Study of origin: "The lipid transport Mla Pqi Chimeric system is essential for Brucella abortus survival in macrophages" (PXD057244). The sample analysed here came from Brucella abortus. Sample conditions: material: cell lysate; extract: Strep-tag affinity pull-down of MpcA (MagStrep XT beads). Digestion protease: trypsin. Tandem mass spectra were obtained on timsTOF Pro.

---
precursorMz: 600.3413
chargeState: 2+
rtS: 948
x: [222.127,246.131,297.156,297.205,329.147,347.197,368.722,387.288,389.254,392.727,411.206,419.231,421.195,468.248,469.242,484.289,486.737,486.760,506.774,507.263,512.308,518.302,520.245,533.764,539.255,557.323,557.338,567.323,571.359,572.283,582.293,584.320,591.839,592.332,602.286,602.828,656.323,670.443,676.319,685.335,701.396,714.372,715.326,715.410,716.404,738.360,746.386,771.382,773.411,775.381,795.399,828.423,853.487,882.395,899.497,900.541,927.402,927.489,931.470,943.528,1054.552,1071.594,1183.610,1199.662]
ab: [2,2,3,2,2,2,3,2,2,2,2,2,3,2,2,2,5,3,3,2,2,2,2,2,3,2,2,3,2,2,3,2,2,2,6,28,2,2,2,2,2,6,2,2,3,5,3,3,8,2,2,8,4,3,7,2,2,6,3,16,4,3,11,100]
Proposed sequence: KQGLGALNAEAK
Assignment confidence: 0.90
Modified residues: none | Theoretical neutral mass: 1198.6670 Da | Precursor error: +0.9 ppm | Matched intensity: 14% | Cleavages seen: 5 of 11 | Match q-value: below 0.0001 | Species: Brucella abortus
Identified fragments:
297.156 → b3-NH3+
347.197 → y3+
484.289 → b5+
591.839 → prec-NH3++
716.404 → y7+
773.411 → y8+
853.487 → b9+
943.528 → y10+
1054.552 → y11-NH3+
1071.594 → y11+